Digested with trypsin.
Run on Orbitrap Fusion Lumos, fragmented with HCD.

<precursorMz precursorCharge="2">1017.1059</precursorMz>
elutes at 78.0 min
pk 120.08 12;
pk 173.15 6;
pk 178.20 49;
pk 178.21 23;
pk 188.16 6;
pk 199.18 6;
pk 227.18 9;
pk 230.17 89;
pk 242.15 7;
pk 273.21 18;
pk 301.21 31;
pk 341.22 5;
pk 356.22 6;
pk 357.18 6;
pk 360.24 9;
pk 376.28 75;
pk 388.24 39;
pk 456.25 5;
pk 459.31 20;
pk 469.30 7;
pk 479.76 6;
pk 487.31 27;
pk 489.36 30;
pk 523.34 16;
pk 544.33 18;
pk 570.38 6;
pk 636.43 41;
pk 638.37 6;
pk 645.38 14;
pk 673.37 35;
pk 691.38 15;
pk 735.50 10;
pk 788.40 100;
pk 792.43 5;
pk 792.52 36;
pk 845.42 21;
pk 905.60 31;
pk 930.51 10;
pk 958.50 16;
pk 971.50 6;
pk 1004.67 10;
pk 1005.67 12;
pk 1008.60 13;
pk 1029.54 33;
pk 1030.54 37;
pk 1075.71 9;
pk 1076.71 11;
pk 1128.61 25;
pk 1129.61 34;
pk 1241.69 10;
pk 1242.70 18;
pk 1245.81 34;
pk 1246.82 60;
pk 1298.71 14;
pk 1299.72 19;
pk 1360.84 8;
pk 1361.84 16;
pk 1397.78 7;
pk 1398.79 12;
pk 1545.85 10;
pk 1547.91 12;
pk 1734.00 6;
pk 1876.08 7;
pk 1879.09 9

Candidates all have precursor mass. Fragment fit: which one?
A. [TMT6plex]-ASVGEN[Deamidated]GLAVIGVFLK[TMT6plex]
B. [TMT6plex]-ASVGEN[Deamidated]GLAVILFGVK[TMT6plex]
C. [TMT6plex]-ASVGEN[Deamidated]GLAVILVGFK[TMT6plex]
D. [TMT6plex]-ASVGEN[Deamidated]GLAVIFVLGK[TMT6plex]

Final answer: A, [TMT6plex]-ASVGEN[Deamidated]GLAVIGVFLK[TMT6plex]. The b and y ion matches total 23 for A, 18 for B, 19 for C and 18 for D.

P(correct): 0.99
Peak labels:
120.08,F immonium
230.17,tag ion
242.15,int GLA
273.21,a1
301.21,b1
341.22,int GLAV
357.18,int N[Deamidated]GLA
360.24,a2
376.28,y1
388.24,b2
459.31,a3
469.30,b3-18
487.31,b3
489.36,y2
544.33,b4
636.43,y3
645.38,a5
673.37,b5
735.50,y4
788.40,b6
792.52,y5
845.42,b7
905.60,y6
930.51,a8
958.50,b8
1004.67,y7
1005.67,y7 iso1
1008.60,prec-17(2+)
1029.54,b9
1030.54,b9 iso1
1075.71,y8
1076.71,y8 iso1
1128.61,b10
1129.61,b10 iso1
1241.69,b11
1245.81,y10
1298.71,b12
1299.72,b12 iso1
1360.84,y11
1397.78,b13